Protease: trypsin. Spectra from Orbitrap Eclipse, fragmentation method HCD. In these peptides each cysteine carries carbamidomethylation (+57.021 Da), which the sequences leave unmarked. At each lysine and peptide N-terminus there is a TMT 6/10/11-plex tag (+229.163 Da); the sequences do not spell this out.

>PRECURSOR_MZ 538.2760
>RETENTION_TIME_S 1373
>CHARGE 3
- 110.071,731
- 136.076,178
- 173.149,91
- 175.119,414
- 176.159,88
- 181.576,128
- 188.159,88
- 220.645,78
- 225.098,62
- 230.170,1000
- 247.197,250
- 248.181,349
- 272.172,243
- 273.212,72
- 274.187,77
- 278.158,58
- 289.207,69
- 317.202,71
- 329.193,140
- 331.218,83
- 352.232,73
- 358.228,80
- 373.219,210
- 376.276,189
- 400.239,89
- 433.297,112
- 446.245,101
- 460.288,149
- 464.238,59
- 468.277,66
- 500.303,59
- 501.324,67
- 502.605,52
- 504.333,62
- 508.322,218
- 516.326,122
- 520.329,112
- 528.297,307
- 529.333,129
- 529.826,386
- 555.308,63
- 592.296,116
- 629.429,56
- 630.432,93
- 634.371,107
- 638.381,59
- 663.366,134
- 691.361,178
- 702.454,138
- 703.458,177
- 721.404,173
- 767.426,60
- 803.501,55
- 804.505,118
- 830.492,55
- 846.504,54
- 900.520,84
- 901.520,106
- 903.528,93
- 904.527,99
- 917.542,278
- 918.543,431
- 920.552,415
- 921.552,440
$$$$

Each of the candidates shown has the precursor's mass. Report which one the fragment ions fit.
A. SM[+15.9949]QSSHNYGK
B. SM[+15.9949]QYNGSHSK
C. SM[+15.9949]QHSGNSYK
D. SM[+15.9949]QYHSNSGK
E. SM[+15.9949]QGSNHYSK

Best fit: D
Matches among the b and y ions: 5 for A, 4 for B, 4 for C, 8 for D and 4 for E.

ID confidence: 99%
Fragment assignments: whole tag (230.170); immonium H (110.071); b3-CH4SO (528.297); y1 (376.276); immonium Y (136.076); b4-CH4SO (691.361); y5 (721.404); b3 (592.296); y3 (520.329); y2 (433.297); y4 (634.371); b2-CH4SO (400.239); b1 (317.202); a1 (289.207); b2 (464.238)